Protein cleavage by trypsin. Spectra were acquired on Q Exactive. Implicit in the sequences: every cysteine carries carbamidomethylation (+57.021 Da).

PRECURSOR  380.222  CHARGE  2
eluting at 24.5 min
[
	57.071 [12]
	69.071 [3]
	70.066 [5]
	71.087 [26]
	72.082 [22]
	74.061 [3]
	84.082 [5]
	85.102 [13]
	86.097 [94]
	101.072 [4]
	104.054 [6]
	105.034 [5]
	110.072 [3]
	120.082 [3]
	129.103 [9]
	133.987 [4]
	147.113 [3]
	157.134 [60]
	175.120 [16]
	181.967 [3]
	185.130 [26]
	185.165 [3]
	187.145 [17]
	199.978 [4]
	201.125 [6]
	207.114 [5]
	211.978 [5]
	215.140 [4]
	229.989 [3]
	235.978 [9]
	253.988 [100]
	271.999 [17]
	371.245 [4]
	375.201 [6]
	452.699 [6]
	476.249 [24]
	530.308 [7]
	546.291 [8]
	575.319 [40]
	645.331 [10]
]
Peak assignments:
86.10  immonium L/I
157.13  a2
575.32  y5
185.13  b2
476.25  y4
72.08  immonium V
175.12  y1
375.20  y3
201.13  int. VT
74.06  immonium T
First choice: AIVTAER - fairly confident
Mods: none; Chemical formula: C32H58N10O11; Monoisotopic mass: 758.4287 Da; Bond coverage: 4 of 6; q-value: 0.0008; Precursor neutral mass: 758.429 Da; Residues whose order the peaks leave open: A1-I2, A5-E6